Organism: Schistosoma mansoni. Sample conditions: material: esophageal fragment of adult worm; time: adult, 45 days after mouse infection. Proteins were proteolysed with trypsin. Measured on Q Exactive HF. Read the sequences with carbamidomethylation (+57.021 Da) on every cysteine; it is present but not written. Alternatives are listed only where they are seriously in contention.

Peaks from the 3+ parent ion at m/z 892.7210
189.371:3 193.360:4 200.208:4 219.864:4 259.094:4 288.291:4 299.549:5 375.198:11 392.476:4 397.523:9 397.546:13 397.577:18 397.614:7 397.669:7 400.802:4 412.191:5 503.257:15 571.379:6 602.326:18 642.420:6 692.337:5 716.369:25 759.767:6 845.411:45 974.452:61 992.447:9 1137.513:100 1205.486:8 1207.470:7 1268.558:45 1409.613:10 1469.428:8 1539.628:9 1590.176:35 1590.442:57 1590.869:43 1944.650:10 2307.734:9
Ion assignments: {"y(9)": 1137.513, "y(8)": 974.452, "y(7)": 845.411, "y(10)": 1268.558, "y(6)": 716.369, "y(5)": 602.326, "y(4)": 503.257, "y(3)": 375.198, "y(12)-NH3": 1409.613, "b(15)": 1539.628, "b(10)": 992.447, "b(7)": 692.337, "int. EE": 259.094}
Assignment: ATDHPGLQGDEESAMYEENVQAER
Chance of being right: 0.90
Elemental formula: C109H166N32O45S | Calculated mass: 2675.1406 Da | Error: +0.2 ppm | Precursor neutral mass: 2675.141 Da | Stretches of unproven order: A1-L7, Q8-D10, E11-A14, A22-R24